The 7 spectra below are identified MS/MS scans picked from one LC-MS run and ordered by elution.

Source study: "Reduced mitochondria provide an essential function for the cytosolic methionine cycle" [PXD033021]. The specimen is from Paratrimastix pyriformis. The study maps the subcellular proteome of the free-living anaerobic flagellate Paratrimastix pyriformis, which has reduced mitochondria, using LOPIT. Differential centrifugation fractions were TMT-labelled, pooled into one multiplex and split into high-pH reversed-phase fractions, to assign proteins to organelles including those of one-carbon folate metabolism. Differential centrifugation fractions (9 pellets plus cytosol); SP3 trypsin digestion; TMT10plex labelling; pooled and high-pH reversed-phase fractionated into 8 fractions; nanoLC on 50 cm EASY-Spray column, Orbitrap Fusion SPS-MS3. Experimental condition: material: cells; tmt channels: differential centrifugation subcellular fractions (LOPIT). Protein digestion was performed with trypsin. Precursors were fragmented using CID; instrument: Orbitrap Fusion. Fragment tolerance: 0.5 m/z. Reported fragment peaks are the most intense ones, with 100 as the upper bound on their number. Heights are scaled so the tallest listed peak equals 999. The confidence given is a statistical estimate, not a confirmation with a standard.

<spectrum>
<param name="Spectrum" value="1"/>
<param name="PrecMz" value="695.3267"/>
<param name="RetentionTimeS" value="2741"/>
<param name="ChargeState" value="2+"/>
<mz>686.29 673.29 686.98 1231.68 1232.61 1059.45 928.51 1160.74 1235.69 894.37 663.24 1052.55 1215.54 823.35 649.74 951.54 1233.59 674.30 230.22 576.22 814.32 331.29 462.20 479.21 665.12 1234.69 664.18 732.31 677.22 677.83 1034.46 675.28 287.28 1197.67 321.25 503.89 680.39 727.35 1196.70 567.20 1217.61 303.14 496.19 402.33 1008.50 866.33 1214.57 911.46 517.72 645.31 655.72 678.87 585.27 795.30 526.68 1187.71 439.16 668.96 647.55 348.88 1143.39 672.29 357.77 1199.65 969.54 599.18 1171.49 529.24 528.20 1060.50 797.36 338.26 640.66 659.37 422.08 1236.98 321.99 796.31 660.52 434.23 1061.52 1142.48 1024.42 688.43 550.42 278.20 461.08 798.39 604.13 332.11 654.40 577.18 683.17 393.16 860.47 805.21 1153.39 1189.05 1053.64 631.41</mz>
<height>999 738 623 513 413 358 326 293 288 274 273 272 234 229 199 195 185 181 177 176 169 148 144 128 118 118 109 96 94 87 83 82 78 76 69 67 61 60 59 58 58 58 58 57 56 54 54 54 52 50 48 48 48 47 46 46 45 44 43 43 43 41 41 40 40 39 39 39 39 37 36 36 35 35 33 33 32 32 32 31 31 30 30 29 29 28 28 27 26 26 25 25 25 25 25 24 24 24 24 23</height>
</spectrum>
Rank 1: [TMT6plex]-TMNSC[Carbamidomethyl]AGTYR - high, 99%
Formula: C53[13C]4H93N16[15N]O19S2 | Precursor error: +0.6 ppm | Protein match: Phospholipid-transporting ATPase (PAPYR_5284, A0ABQ8UPZ3) | Measured neutral mass: 1388.639 Da
Matched peaks:
303.14 → a1
321.25 → y2-NH3
331.29 → b1
338.26 → y2
434.23 → a2
439.16 → y3
462.20 → b2
479.21 → y4-NH3
496.19 → y4
567.20 → y5
576.22 → b3
577.18 → b3 iso1
645.31 → b4-H2O
663.24 → b4
664.18 → b4 iso1
686.29 → prec-H2O++
727.35 → y6
797.36 → y7-NH3
814.32 → y7
823.35 → b5
894.37 → b6
911.46 → y8-NH3
928.51 → y8
951.54 → b7
1034.46 → b8-H2O
1052.55 → b8
1053.64 → b8 iso1
1059.45 → y9
1060.50 → y9 iso1
1197.67 → b9-H2O
1215.54 → b9

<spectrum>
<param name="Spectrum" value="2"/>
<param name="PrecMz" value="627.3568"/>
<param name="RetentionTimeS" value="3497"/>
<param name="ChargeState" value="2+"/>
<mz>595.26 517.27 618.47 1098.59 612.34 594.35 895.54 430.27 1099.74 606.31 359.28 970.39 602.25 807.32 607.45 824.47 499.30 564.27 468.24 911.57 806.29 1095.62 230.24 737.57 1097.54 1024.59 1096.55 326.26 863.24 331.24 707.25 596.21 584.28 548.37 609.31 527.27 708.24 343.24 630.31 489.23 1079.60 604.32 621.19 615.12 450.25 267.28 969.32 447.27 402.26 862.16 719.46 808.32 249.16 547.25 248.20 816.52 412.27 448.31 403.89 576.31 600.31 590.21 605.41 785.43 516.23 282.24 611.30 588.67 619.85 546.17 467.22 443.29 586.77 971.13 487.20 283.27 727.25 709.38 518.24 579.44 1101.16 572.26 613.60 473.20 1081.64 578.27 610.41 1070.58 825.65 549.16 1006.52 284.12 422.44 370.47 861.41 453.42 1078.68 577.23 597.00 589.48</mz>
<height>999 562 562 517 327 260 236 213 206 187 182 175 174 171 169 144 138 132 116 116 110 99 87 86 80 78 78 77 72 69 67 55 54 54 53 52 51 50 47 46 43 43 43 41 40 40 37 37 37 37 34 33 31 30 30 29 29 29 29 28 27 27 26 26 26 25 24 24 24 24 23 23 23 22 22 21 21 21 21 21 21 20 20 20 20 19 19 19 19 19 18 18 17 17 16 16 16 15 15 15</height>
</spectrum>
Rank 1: [TMT6plex]-EASIPPSPAR - high, 99%
Formula: C52[13C]4H93N14[15N]O17 | Precursor error: +1.0 ppm | Protein match: PH domain-containing protein (PAPYR_4931, A0ABQ8UIS6) | Measured neutral mass: 1252.699 Da
Matched peaks:
326.26 → y3-NH3
331.24 → a1
343.24 → y3
359.28 → b1
402.26 → a2
430.27 → y4 or b2
489.23 → a3
499.30 → b3-H2O
517.27 → b3
518.24 → b3 iso1
527.27 → y5
606.31 → y6-H2O
612.34 → b4-H2O
618.47 → prec-H2O++
630.31 → b4
719.46 → y7-H2O
737.57 → y7
824.47 → y8 or b6
895.54 → y9
911.57 → b7
1079.60 → b9

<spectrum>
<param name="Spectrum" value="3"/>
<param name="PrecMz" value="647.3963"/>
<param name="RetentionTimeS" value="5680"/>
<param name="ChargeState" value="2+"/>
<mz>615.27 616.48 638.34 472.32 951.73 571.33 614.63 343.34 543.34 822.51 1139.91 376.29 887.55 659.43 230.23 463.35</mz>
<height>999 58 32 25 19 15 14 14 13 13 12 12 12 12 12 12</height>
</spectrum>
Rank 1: [TMT6plex]-IEVM[Oxidation]LSK[TMT6plex] - fairly high, 90%
Formula: C52[13C]8H106N10[15N]2O16S | Precursor error: +0.1 ppm | Protein match: 40S ribosomal protein S9-2 (PAPYR_5108, A0ABQ8UIJ8) | Measured neutral mass: 1292.778 Da
Matched peaks:
376.29 → y1
463.35 → y2
472.32 → b2
571.33 → b3
638.34 → prec-H2O++

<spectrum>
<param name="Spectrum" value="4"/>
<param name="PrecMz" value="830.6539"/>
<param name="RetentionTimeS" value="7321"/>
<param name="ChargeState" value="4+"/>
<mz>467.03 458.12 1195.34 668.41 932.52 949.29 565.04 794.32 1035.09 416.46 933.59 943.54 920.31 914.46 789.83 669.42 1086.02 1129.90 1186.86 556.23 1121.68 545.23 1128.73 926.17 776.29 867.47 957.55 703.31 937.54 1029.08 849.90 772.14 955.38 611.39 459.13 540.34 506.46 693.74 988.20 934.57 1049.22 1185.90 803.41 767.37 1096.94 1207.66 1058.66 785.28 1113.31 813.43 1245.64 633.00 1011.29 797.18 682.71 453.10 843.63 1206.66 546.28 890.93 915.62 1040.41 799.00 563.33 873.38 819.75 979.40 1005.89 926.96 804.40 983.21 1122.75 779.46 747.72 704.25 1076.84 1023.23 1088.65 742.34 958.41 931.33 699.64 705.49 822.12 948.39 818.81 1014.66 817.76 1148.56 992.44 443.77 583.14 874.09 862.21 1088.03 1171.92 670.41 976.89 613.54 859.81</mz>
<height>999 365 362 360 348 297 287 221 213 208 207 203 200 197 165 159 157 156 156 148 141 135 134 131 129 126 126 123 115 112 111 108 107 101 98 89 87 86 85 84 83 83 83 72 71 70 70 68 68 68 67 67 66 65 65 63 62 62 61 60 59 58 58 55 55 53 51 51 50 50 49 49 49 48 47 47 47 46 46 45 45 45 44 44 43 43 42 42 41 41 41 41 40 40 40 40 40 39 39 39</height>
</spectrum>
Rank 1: [TMT6plex]-APAAAGYTPVPASENADTSINNFQGTSPAAAE - fairly high, 90%
Formula: C140[13C]4H220N37[15N]O52 | Precursor error: +0.7 ppm | Protein match: MFS transporter (PAPYR_7197, A0ABQ8UI42) | Measured neutral mass: 3318.586 Da
Matched peaks:
458.12 → y5
459.13 → y5 iso1
467.03 → b8++
540.34 → b4
545.23 → y6
546.28 → y6 iso1
611.39 → b5
668.41 → b6
669.42 → b6 iso1
703.31 → y8
704.25 → y8 iso1
849.90 → b16++
914.46 → b8-H2O
915.62 → b8-H2O iso1
932.52 → b8
933.59 → b8 iso1
957.55 → b18++
1128.73 → b10
1207.66 → b11-H2O

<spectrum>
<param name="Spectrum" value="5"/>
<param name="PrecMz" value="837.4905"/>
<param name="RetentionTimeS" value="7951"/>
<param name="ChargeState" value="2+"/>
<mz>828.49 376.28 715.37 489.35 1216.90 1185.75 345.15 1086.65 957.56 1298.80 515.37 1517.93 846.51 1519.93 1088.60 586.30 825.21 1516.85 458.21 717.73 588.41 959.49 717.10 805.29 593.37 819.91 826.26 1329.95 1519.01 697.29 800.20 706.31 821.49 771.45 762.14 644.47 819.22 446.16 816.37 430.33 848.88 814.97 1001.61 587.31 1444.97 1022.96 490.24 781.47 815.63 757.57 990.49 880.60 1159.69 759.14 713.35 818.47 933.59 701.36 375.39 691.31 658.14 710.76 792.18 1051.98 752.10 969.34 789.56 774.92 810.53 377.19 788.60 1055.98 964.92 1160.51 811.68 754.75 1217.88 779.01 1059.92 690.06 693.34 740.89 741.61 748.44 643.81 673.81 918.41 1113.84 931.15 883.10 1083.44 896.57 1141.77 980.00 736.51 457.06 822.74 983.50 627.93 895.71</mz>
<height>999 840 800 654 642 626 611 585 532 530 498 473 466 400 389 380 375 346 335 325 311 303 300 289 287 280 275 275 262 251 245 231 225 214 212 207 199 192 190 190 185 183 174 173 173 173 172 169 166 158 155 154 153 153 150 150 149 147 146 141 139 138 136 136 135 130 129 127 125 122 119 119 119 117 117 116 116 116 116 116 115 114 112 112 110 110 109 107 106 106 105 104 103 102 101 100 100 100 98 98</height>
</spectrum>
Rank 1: [TMT6plex]-DIGAEIEEVIK[TMT6plex] - high, 99%
Formula: C69[13C]8H130N14[15N]2O24 | Precursor error: +0.7 ppm | Protein match: Methionine aminopeptidase 2 (PAPYR_4890, A0ABQ8UIP8) | Measured neutral mass: 1672.966 Da
Matched peaks:
345.15 → b1
376.28 → y1
377.19 → y1 iso1
430.33 → a2
458.21 → b2
489.35 → y2
490.24 → y2 iso1
515.37 → b3
586.30 → b4
587.31 → b4 iso1
588.41 → y3
697.29 → b5-H2O
715.37 → b5
717.73 → y4
810.53 → b6-H2O
846.51 → y5
957.56 → b7
959.49 → y6
1086.65 → b8
1088.60 → y7
1159.69 → y8
1160.51 → y8 iso1
1185.75 → b9
1216.90 → y9
1217.88 → y9 iso1
1298.80 → b10
1329.95 → y10

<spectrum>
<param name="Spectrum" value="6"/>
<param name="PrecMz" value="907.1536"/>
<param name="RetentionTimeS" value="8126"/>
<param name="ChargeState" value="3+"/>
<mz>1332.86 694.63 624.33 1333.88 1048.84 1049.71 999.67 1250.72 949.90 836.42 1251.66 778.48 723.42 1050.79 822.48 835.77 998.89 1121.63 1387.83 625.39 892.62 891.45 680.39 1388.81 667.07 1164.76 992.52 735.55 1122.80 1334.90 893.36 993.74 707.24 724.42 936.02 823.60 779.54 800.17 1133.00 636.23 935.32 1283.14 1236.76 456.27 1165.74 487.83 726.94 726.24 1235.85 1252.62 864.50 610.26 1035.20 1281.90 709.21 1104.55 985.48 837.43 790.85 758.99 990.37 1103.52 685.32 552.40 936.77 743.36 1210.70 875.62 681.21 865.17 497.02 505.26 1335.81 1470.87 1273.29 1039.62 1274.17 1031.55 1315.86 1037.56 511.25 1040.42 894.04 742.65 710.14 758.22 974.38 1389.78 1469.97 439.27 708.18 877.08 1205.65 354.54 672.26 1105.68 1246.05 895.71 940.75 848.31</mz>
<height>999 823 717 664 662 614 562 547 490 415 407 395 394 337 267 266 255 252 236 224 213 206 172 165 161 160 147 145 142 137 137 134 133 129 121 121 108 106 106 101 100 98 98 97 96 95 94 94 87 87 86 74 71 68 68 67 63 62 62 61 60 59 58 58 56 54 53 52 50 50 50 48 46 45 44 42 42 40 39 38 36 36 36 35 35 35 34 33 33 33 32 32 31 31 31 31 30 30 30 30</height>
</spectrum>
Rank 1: [TMT6plex]-AGFMAALTEEHPADGGLVVPAPALR - high, 99%
Formula: C119[13C]4H196N31[15N]O35S | Precursor error: +0.9 ppm | Protein match: N-acetyl-D-glucosamine kinase (PAPYR_3371, A0ABQ8UPH5) | Measured neutral mass: 2718.439 Da
Matched peaks:
439.27 → y4-NH3
456.27 → y4
505.26 → b3
624.33 → y6
625.39 → y6 iso1
636.23 → b4
667.07 → y14++
694.63 → b11++
707.24 → b5
708.18 → b5 iso1
723.42 → y7
724.42 → y7 iso1
735.55 → y15++
778.48 → b6 or b13++
800.17 → y16++
822.48 → y8
823.60 → y8 iso1
835.77 → b14++
864.50 → b15++ or y17++
891.45 → b7
893.36 → b16++
949.90 → b17++
992.52 → b8 or y10
998.89 → b18++ or y20-NH3++
1048.84 → b19++
1121.63 → b9
1122.80 → b9 iso1
1133.00 → b21++
1164.76 → y12
1165.74 → y12 iso1
1235.85 → y13
1250.72 → b10
1251.66 → b10 iso1
1273.29 → b24++
1332.86 → y14
1333.88 → y14 iso1
1387.83 → b11
1388.81 → b11 iso1
1469.97 → y15

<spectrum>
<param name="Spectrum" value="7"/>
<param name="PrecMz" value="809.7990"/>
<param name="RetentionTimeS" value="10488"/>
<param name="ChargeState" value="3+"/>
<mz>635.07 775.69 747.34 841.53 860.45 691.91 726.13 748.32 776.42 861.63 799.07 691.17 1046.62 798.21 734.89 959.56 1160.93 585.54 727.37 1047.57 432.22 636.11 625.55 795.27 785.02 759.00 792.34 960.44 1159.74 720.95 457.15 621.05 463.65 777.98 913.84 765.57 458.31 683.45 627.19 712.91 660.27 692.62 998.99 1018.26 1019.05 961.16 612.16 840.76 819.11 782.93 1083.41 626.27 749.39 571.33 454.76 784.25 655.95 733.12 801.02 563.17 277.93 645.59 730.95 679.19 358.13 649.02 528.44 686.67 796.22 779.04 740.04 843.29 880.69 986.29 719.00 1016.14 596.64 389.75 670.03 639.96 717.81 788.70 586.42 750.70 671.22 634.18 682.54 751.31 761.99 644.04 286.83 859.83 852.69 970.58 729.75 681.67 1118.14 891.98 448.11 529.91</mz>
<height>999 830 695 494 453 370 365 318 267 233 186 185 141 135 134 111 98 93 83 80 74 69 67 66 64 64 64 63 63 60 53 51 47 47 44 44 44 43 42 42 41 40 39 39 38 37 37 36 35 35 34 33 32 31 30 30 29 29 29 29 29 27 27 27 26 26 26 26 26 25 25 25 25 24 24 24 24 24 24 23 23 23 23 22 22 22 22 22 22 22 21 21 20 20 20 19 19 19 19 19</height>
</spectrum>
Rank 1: [TMT6plex]-QVPASTLENVLSVLPFASVAR - high, 99%
Formula: C107[13C]4H184N27[15N]O32 | Precursor error: +0.6 ppm | Protein match: U3 small nucleolar RNA-associated protein 12 (PAPYR_6107, A0ABQ8UIC0) | Measured neutral mass: 2426.375 Da
Matched peaks:
358.13 → b1
432.22 → y4
585.54 → b9++
635.07 → b10++
691.17 → b11++
726.13 → b12-H2O++
734.89 → b12++
747.34 → y7
748.32 → y7 iso1
775.69 → b13-H2O++
799.07 → y15-H2O++
860.45 → y8
861.63 → y8 iso1
959.56 → y9
960.44 → y9 iso1
1046.62 → y10
1047.57 → y10 iso1
1159.74 → y11